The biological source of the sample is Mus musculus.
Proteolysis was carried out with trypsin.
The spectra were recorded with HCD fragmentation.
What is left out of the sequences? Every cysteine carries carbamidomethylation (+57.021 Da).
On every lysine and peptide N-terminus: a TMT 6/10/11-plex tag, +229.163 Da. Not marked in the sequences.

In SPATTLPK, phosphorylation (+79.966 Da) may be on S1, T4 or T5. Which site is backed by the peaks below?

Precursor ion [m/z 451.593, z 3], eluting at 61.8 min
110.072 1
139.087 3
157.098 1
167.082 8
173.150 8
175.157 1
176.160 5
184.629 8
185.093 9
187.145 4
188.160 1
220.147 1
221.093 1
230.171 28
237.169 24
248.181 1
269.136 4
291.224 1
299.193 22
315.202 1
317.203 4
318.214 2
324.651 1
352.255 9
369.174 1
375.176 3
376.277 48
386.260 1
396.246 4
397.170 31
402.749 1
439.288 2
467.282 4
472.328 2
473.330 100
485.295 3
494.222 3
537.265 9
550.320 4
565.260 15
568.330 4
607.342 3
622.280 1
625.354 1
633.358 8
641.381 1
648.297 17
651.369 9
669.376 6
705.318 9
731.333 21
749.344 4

The modification sits at S1, so the peptide is S(+79.97)PATTLPK. Checked against b(1) at 397.170, b(2) at 494.222 and b(3) at 565.260: S1 fits, no fit for T4. Compatible with b(1) at 397.170, b(2) at 494.222 and b(3) at 565.260: S1. Not compatible: T5.

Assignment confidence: firm, 99%
Annotation:
intact tag	230.171
y(2)++	237.169
a(1)	369.174
y(1)	376.277
b(2)-H3PO4	396.246
b(1)	397.170
b(3)-H3PO4	467.282
y(2)	473.330
b(2)	494.222
a(3)	537.265
b(3)	565.260
b(4)-H3PO4	568.330
b(4)-H2O	648.297
b(5)-H3PO4	669.376
b(5)-H2O	749.344